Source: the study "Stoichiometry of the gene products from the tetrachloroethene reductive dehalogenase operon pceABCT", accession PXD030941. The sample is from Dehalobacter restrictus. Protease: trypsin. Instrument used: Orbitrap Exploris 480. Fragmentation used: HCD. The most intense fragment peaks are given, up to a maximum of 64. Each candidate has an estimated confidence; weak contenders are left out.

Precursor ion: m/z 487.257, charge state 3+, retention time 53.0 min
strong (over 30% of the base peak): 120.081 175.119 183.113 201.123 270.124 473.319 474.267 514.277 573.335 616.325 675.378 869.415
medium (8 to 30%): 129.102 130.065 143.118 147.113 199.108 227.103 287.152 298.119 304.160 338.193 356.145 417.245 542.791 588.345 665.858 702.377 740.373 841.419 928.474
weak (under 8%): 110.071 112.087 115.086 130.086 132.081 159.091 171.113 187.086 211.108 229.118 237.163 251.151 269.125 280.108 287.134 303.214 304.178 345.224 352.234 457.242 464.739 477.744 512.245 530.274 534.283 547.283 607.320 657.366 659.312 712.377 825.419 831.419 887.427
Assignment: EVFRPEEVGLER
ID confidence: high
Next best: none
Mods: none
Elemental formula: C64H102N18O21
Monoisotopic mass: 1458.7467 Da
Matched intensity: 61%
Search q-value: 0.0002
Species: Dehalobacter restrictus
Observed mass: 1458.749 Da
Termini: one end was not made by the enzyme
Order not fixed by the main ion series: none
Explained peaks:
mz,ion
175.119,y1
304.160,y2
417.245,y3
474.267,y4
573.335,y5
702.377,y6
831.419,y7
928.474,y8
464.739,y8++
542.791,y9++
616.325,y10++
665.858,y11++
229.118,b2
887.427,b7
287.134,y2-NH3
457.242,y4-NH3
534.283,y9-NH3++
607.320,y10-H2O++
211.108,b2-H2O
514.277,b4-H2O
740.373,b6-H2O
869.415,b7-H2O
201.123,a2
143.118,int. GL-CO
171.113,int. GL
199.108,int. PE-CO
227.103,int. PE
304.178,int. FR
356.145,int. PEE
512.245,int. RPEE
530.274,int. FRPE
112.087,imm. R-NH3
120.081,imm. F